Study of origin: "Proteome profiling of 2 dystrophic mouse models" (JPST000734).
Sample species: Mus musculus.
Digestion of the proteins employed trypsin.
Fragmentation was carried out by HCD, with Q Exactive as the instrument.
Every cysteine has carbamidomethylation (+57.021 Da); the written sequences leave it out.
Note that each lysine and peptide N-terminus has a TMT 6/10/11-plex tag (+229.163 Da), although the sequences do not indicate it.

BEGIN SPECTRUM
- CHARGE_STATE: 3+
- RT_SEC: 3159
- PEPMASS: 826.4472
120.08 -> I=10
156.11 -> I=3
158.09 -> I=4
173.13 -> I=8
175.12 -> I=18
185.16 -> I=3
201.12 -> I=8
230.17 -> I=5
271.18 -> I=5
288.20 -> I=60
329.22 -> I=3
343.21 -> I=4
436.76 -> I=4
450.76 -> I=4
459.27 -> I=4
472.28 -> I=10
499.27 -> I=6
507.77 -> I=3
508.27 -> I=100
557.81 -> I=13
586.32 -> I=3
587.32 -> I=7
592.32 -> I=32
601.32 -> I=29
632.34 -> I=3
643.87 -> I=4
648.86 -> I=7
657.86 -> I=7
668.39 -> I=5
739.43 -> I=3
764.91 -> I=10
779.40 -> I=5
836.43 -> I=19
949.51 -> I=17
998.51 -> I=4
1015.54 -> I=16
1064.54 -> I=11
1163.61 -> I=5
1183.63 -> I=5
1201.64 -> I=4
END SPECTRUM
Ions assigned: 175.12 (y1), 288.20 (y2), 632.34 (y5), 779.40 (y6), 836.43 (y7), 949.51 (y8), 1064.54 (y9), 1163.61 (y10), 343.21 (b4^2), 450.76 (b7^2), 1015.54 (b8), 508.27 (b8^2), 557.81 (b9^2), 1201.64 (b10), 601.32 (b10^2), 657.86 (b11^2), 764.91 (b13^2), 158.09 (y1-NH3), 271.18 (y2-NH3), 668.39 (b4-NH3), 739.43 (b5-NH3), 998.51 (b8-NH3), 499.27 (b8-H2O^2), 1183.63 (b10-H2O), 592.32 (b10-H2O^2), 648.86 (b11-H2O^2), 173.13 (SL-CO internal), 201.12 (SL internal), 120.08 (imm(F)), 230.17 (cleaved tag)
Interpretation: LRGEAGSDVSLVDLGFQTDLR
Assignment confidence: very high
PTMs: only the fixed ones
Chemical formula: C104[13C]4H178N29[15N]O36
Matched intensity: 91%
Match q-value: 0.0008
From protein: Choline transporter-like protein 2 (Slc44a2, Q8BY89)
Location: 286-306
Species: Mus musculus
Observed mass: 2476.320 Da